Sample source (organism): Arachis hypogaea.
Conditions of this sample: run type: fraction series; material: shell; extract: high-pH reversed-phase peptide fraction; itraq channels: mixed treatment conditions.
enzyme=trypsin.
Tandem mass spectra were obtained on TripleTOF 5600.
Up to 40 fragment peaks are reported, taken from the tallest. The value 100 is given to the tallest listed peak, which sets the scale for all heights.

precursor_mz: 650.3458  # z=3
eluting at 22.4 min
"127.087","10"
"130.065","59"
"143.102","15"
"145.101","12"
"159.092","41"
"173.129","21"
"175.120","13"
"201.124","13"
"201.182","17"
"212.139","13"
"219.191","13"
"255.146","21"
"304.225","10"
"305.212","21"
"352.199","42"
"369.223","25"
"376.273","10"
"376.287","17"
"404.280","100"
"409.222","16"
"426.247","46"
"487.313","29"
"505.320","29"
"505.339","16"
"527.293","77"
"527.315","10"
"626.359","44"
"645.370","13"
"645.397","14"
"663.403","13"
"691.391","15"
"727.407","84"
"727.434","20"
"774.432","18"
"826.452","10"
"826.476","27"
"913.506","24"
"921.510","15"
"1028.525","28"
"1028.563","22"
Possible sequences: {"(itraq8)-VTWTEN(deam)SVTVTGPPR": "very likely"}
Precursor error: -2.7 ppm
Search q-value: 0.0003
Residues the ladder does not order: T2-E5
What each peak is: 175.120 y1, 369.223 y3, 426.247 y4, 527.293 y5, 626.359 y6, 727.407 y7, 826.476 y8, 913.506 y9, 1028.525 y10, 404.280 b1, 255.146 y2-NH3, 352.199 y3-NH3, 409.222 y4-NH3, 487.313 b2-H2O, 376.287 a1, 173.129 internal VT-CO, 201.124 internal VT, 159.092 W immonium, 305.212 whole tag